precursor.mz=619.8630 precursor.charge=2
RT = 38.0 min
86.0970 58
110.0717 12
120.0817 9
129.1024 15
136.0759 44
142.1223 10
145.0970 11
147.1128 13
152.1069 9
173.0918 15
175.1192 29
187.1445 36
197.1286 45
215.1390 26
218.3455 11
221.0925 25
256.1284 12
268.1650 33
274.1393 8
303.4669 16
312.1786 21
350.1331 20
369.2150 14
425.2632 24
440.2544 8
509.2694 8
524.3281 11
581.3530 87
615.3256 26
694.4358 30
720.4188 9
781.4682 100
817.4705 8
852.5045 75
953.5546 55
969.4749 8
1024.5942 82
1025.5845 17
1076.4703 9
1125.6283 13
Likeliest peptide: LTATASLGVIHR 0.99
Molecular formula: C54H95N17O16
Theoretical neutral mass: 1237.7143 Da
Explained intensity: 76%
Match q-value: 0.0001
From protein: 26S proteasome non-ATPase regulatory subunit 1 (Rpn2, Q9V3P6)
Location: 417-428
Neutral mass: 1237.711 Da
Residues the ladder does not order: none
Ions assigned:
immonium L/I 86.0970
immonium H 110.0717
int. TA-CO 145.0970
int. TA 173.0918
y1 175.1192
a2 187.1445
b2-H2O 197.1286
b2 215.1390
int. TAT-H2O 256.1284
b3-H2O 268.1650
int. TAT 274.1393
y2 312.1786
b4-H2O 369.2150
y3 425.2632
b5-H2O 440.2544
y4 524.3281
y5 581.3530
y6 694.4358
y7 781.4682
y8 852.5045
y9 953.5546
y10 1024.5942
y11 1125.6283

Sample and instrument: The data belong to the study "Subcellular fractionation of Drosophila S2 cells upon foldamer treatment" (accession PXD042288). Origin (species): Drosophila melanogaster. Sample conditions: material: cultured cells; medium: Schneider's Drosophila medium; time: 48 h. Protease for the digest: trypsin. Acquisition details: instrument Q Exactive HF, fragmentation HCD.